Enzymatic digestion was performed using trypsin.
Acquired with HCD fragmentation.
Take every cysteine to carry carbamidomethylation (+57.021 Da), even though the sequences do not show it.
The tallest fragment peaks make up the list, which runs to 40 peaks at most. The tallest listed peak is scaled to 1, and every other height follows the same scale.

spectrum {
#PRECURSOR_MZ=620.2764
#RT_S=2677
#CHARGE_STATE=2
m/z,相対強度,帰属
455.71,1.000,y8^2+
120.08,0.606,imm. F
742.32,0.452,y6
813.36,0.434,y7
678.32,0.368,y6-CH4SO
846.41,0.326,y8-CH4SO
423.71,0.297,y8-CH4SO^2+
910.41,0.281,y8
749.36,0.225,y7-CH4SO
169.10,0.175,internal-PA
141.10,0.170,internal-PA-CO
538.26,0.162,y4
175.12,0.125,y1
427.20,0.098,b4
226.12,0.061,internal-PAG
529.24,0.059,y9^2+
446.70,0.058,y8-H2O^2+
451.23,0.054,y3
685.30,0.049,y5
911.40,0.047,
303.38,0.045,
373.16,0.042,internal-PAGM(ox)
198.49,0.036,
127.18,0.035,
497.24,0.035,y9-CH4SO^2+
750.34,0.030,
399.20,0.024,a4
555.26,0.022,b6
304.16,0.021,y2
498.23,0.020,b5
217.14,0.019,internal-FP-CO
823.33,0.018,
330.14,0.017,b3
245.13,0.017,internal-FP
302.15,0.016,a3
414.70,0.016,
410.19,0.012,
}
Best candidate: (pyro)-QAFPAGM(ox)SFER [0.99]
Explained intensity: 96%
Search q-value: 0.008
Measured neutral mass: 1238.538 Da